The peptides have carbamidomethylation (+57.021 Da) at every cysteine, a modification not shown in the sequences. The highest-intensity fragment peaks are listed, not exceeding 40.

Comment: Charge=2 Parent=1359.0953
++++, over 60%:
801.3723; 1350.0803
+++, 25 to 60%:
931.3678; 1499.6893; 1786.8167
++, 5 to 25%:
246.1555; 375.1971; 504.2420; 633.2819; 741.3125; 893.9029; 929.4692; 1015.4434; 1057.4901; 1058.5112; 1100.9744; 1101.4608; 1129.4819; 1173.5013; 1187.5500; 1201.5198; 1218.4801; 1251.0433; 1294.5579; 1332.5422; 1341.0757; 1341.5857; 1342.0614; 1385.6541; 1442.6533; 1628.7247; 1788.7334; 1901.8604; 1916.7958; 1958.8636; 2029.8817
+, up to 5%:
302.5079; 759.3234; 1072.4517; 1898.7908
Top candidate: ESVGSGGNAGDGTEGGPTEEKPAEEEAR
Estimated probability: 99%
Residues whose order the peaks leave open: G4-S5, G12-T13, P17-T18, P22-A23, A27-R28
Fragment assignments: y(2) 246.1555, y(3) 375.1971, y(4) 504.2420, y(5) 633.2819, b(9)-H2O 741.3125, b(9) 759.3234, y(7) 801.3723, y(17)(2+) 893.9029, y(8) 929.4692, b(11) 931.3678, y(20)(2+) 1015.4434, y(9) 1058.5112, y(21)(2+) 1072.4517, y(22)(2+) 1100.9744, y(23)(2+) 1129.4819, y(10) 1187.5500, y(25)(2+) 1201.5198, b(14) 1218.4801, y(26)(2+) 1251.0433, y(27)(2+) 1294.5579, b(16) 1332.5422, p-H2O(2+) 1350.0803, y(12) 1385.6541, y(13) 1442.6533, y(14) 1499.6893, y(15) 1628.7247, y(17) 1786.8167, b(20) 1788.7334, b(21)-H2O 1898.7908, y(18) 1901.8604, b(21) 1916.7958, y(19) 1958.8636, y(20) 2029.8817

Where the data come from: The sample was obtained from Nasonia vitripennis. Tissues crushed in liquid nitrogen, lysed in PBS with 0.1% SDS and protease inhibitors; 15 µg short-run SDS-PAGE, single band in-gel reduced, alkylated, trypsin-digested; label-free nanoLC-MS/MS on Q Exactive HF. Proteins were digested with trypsin. Instrument for these spectra: Q Exactive HF.